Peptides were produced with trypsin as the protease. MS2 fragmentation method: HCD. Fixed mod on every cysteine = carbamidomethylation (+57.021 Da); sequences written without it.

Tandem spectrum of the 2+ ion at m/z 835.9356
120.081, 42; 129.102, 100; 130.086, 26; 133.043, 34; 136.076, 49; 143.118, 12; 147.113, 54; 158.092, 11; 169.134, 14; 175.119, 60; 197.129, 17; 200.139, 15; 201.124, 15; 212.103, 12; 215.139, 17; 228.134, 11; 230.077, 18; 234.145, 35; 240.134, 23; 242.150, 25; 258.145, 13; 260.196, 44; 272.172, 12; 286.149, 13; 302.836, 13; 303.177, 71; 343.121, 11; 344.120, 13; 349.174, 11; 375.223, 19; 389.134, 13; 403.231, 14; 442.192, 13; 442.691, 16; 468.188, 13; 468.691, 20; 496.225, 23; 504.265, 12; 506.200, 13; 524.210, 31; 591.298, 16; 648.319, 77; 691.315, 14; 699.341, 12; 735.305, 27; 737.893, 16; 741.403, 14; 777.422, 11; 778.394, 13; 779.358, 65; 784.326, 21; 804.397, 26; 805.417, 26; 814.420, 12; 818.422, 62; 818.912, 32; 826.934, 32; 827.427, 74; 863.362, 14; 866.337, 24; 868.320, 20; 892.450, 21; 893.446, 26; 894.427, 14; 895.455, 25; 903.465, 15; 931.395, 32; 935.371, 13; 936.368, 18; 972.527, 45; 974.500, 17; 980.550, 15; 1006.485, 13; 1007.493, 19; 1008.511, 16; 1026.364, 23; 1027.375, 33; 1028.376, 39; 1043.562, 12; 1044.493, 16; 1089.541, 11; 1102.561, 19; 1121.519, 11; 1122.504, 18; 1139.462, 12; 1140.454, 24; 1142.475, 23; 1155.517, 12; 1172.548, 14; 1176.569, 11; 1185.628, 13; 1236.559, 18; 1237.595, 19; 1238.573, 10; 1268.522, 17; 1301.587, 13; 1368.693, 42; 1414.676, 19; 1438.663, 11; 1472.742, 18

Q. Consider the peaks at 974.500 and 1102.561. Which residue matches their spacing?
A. Between the peaks lies a gap of 128.061, matching glutamine (Q), for which the residue mass is 128.059.

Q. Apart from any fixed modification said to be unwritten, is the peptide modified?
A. Yes. Present: acetylation on the N-terminus.

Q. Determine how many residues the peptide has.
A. Residue count: 13.

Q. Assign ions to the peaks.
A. y1+ +R = 175.119, y2+ +Q = 303.177, y5+ +QME = 691.315, y6+ +L = 804.397, y7+ +V = 903.465, y8+ +A = 974.500, y9+ +Q = 1102.561, y12+ +ELQ = 1472.742, b8+ = 980.550, b11+ +QME = 1368.693, y1-NH3+ = 158.092, y2-NH3+ = 286.149, p-H2O++ = 826.934, p-NH3++ = 827.427

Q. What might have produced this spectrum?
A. (+42.01)-RELQQAVLQMEQR, very likely

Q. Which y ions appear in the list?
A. y1, y2, y5, y6, y7, y8, y9 and y12.